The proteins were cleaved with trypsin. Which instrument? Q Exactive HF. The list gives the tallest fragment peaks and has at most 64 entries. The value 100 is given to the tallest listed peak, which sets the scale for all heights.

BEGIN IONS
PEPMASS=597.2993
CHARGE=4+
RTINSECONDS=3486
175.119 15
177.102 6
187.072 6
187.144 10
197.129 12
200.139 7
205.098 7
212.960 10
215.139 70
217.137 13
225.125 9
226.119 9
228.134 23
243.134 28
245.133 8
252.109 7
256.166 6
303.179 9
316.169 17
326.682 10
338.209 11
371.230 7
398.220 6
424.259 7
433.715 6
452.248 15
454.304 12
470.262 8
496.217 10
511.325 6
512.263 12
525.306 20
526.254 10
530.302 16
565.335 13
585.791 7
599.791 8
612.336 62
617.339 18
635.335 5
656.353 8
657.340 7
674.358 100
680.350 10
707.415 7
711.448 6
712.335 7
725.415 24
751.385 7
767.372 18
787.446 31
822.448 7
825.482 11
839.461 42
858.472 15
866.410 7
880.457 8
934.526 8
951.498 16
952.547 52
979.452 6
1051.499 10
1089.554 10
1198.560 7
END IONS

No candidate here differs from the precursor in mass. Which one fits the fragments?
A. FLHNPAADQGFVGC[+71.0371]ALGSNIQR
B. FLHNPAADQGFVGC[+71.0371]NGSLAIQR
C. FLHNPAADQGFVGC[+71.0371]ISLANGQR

A - FLHNPAADQGFVGC[+71.0371]ALGSNIQR. How many b and y ions does each candidate match? 18 for A, 14 for B and 14 for C.

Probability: 0.99
Assigned peaks:
- 175.119: y1
- 303.179: y2
- 398.220: b3
- 433.715: b8(2+)
- 512.263: b4
- 526.254: b10(2+)
- 530.302: y4
- 599.791: b11(2+)
- 617.339: y5
- 656.353: y6-H2O
- 657.340: y6-NH3
- 674.358: y6
- 680.350: b6
- 751.385: b7
- 787.446: y7
- 858.472: y8
- 866.410: b8
- 1051.499: b10
- 1089.554: y10
- 1198.560: b11